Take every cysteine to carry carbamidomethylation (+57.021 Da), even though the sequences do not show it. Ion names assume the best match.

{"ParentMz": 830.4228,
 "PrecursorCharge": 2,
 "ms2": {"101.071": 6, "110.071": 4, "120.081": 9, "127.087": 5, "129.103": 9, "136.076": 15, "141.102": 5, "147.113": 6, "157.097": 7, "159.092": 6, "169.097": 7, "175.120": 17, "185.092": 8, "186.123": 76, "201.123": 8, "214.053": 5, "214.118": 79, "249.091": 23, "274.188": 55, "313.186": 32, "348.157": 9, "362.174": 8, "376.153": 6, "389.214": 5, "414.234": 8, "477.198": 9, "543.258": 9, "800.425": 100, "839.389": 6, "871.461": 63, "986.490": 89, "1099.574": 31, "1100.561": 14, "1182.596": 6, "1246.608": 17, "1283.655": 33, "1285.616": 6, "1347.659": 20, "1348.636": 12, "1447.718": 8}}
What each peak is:
175.120 y1 +R
274.188 y2 +V
389.214 y3 +D
800.425 y7
871.461 y8 +A
986.490 y9 +D
1099.574 y10 +I
1246.608 y11 +M[Oxidation]
1347.659 y12 +T
214.118 b2 +NV
313.186 b3 +V
414.234 b4 +T
1283.655 y12-CH4SO
543.258 b5-H2O
186.123 a2
141.102 int AP-CO
157.097 int PS-CO
169.097 int AP
185.092 int PS
201.123 int VT
249.091 int TM[Oxidation]
348.157 int VTM[Oxidation]
362.174 int TM[Oxidation]I
376.153 int M[Oxidation]ID
477.198 int TM[Oxidation]ID
101.071 imm(Q)
Matches: {"NVVTM[Oxidation]IDAPSQVDVR": 0.99}
Share of listed intensity explained: 87%
Organism: Danio rerio

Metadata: Sampled organism(s): Danio rerio. The sample: material: larval heads. Digestion of the proteins employed trypsin. Spectra were acquired on Q Exactive. Fragment peaks have been charge-reduced to 1+ wherever their charge could be determined.